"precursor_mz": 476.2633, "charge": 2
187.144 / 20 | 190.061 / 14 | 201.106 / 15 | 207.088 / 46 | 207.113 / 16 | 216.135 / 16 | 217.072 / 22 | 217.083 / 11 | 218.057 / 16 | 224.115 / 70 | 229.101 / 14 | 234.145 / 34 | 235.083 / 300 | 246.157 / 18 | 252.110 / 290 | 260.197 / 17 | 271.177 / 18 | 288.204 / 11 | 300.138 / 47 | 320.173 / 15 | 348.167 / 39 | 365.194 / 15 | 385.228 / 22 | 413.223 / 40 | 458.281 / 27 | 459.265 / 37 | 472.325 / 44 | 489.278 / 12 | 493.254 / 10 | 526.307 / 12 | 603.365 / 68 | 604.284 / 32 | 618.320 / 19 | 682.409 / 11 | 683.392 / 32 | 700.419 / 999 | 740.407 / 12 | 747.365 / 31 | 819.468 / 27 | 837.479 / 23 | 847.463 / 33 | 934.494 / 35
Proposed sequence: NHPMAIIR
Match confidence: 99%
Elemental formula: C41H70N14O10S; Mass error: +0.0 ppm; Bond coverage: 5 of 7; From protein: DNA-directed RNA polymerase I subunit RPA135 (RPA135, P22138); Protein positions: 212-219; Taxon: Saccharomyces cerevisiae; Order not fixed by the main ion series: A5-I6, I7-R8
Peak identities: 201.106 (internal PM-CO), 224.115 (a2), 229.101 (internal PM), 235.083 (b2-NH3), 252.110 (b2), 271.177 (y2-NH3), 288.204 (y2), 300.138 (internal PMA), 413.223 (internal PMAI), 472.325 (y4), 526.307 (internal PMAII), 603.365 (y5), 683.392 (y6-NH3), 700.419 (y6), 837.479 (y7)

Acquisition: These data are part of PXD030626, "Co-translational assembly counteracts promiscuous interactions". The origin of the sample is Saccharomyces cerevisiae. The sample: material: affinity pull-down eluate. Digest: trypsin. The measurements were made on Orbitrap Fusion Lumos. Fragment peaks have been charge-reduced to 1+ wherever their charge could be determined.